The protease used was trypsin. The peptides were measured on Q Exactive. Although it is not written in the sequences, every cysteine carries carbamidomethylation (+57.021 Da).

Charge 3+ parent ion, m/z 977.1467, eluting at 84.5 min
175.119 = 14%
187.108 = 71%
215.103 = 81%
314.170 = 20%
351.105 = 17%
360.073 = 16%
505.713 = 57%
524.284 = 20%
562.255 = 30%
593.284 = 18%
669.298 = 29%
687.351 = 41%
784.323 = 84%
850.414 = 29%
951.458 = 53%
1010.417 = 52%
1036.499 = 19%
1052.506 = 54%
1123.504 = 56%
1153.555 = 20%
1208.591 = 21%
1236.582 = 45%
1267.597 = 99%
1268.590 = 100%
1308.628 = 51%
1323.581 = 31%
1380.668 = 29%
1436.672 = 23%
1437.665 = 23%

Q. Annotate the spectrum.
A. y1 = 175.119, y4 = 524.284, y5 = 687.351, y6 = 850.414, y7 = 951.458, y8 = 1052.506, y9 = 1153.555, y10 = 1267.597, y11 = 1380.668, y22²⁺ = 1308.628, b2 = 215.103, b3 = 314.170, b12 = 1323.581, b13 = 1436.672, a2 = 187.108, int(PADNRD) = 669.298, y10 13C = 1268.590, b13 13C = 1437.665

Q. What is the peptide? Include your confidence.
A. DVVPADNRDDPEIILNTTTYYYSVR
Conf.: very high

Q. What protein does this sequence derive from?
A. Ryanodine receptor 1 (Ryr1, E9PZQ0), residues 1415 to 1439.

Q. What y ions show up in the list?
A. y1, y4, y5, y6, y7, y8, y9, y10, y11 and y22.

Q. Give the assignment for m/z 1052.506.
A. m/z 1052.506 is due to y8, that is, the last 8 residues (TTYYYSVR), charge 1+.